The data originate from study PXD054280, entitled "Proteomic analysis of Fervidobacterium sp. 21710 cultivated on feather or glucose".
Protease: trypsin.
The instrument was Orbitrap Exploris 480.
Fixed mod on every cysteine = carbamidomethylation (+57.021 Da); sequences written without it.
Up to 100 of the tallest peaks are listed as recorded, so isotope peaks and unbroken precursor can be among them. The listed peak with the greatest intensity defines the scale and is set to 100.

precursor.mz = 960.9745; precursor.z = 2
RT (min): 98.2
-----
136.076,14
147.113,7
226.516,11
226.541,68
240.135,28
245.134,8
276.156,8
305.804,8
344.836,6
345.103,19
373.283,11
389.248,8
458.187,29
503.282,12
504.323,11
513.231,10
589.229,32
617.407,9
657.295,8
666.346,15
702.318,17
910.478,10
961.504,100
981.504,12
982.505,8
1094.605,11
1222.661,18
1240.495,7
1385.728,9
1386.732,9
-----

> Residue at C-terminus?
That is lysine (K).

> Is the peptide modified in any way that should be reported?
Modifications to report: none.

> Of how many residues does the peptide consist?
17 amino acid residues.

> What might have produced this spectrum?
* GTVYDYGALAMIYNIEK (firm, 99%)

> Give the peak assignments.
136.076: Imm-Y; 147.113: y1; 240.135: b3-H2O; 276.156: y2; 503.282: y4; 666.346: y5; 910.478: y7; 981.504: y8; 982.505: y8 13C; 1094.605: y9; 1222.661: y11; 1385.728: y12; 1386.732: y12 13C